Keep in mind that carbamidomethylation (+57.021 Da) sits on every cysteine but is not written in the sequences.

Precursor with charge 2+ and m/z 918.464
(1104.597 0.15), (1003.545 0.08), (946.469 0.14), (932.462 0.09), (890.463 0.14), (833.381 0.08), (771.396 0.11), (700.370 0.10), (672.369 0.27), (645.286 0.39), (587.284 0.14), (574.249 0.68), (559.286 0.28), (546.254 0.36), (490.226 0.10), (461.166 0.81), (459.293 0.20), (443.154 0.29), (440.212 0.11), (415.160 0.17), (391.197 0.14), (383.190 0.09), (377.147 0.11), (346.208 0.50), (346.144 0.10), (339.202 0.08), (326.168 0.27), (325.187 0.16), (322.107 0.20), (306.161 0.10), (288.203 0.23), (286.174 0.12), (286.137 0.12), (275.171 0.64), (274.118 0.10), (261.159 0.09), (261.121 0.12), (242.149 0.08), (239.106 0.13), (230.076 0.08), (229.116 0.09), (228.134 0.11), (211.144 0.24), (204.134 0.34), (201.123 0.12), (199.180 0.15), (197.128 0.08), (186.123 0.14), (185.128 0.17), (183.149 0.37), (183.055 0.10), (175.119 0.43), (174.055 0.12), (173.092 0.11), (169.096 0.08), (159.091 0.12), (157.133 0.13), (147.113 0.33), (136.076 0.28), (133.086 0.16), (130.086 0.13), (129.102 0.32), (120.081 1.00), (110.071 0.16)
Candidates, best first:
1. SSM(ox)INGVQLPIDGGFLAT (confidence 60%)
2. none of these (confidence 40%)
Observed mass: 1834.913 Da
Ions assigned:
F immonium	120.081
y2-H2O	173.092
y3-H2O	286.174
b3	322.107
b8	833.381
y9	890.463
b9	946.469
y10	1003.545

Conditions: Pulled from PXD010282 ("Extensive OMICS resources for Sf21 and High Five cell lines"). Species in the dataset: Spodoptera frugiperda and Trichoplusia ni. The sample: strain: Sf21; material: cells; extract: tryptic peptides, high pH reversed-phase prefractionated; method: MaxQuant Andromeda peak list, HCD FTMS. The proteins underwent trypsin digestion. The software merged each recognised isotope cluster into one peak at charge 1.